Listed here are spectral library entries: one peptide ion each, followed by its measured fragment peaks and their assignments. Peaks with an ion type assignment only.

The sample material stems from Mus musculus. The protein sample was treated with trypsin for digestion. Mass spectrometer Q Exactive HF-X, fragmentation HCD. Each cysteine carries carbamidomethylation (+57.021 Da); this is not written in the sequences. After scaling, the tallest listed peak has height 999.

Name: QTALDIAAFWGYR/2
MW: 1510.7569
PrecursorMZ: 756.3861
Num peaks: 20
101.072 258 a1
120.081 546 imm F
136.076 525 imm Y
159.092 283 imm W
175.119 821 y1
230.114 434 b2
283.142 330 b3-H2O
300.155 188 internal-ALD
395.204 200 y3
511.253 262 b5-H2O
512.237 371 b5-NH3
581.285 184 y4
728.352 294 y5
747.382 713 parent-H2O^2
799.390 534 y6
870.426 999 y7
983.515 559 y8
1098.536 814 y9
1211.622 332 y10
1282.655 416 y11
Estimated probability: 99%

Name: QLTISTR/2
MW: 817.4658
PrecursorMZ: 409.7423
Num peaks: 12
101.072 146 a1
175.119 296 y1
214.155 281 a2
224.140 223 b2-H2O
242.149 98 b2
259.144 105 y2-NH3
276.171 605 y2
326.172 137 b3-NH3
363.199 999 y3
400.735 820 parent-H2O^2
476.283 385 y4
577.331 980 y5
Estimated probability: 99%